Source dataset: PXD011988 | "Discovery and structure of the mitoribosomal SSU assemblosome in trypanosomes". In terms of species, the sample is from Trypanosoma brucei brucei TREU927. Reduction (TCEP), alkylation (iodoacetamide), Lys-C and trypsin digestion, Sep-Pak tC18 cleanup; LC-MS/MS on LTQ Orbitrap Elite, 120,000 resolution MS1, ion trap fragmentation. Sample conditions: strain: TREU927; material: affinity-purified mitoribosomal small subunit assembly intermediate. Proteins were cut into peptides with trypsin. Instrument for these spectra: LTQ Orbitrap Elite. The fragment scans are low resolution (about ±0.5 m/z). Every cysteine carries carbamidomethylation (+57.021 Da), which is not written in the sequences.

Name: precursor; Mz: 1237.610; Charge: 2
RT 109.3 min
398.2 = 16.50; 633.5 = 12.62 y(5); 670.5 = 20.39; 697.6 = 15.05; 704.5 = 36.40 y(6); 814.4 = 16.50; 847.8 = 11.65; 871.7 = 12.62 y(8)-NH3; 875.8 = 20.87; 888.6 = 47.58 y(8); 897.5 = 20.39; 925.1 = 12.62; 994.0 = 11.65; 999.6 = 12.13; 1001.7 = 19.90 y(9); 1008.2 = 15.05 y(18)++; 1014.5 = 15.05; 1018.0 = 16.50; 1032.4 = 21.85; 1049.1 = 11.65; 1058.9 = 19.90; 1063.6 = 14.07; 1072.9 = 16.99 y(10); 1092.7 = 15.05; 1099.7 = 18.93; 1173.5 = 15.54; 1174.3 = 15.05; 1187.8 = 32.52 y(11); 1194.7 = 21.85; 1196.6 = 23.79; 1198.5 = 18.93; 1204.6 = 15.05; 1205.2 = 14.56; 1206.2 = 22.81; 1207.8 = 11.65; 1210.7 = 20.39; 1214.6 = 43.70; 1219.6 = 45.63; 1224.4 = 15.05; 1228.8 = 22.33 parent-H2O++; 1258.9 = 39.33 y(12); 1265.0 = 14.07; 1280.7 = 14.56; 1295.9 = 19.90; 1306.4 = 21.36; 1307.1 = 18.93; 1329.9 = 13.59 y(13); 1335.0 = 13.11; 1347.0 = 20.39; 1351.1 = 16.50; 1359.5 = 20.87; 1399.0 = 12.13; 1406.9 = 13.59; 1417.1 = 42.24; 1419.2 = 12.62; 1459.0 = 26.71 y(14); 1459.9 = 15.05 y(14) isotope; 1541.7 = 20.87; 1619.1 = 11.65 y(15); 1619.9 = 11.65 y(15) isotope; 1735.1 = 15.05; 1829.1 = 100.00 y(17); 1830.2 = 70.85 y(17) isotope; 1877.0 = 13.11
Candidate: AAVMSWPLCEAADALALAEDLTR
Match confidence: 99%
Next best: -
Mods: only the fixed ones
Molecular formula: C107H172N28O35S2
Monoisotopic mass: 2473.1981 Da
Source protein: Aminotransferase class I/classII large domain-containing protein (Tb10.70.4120, Q38BR5)
Protein positions: 130-152
Protein's organism: Trypanosoma brucei
Precursor neutral mass: 2473.205 Da
Order taken from the database: A1-S5, P7-L8, A16-L17, E19-R23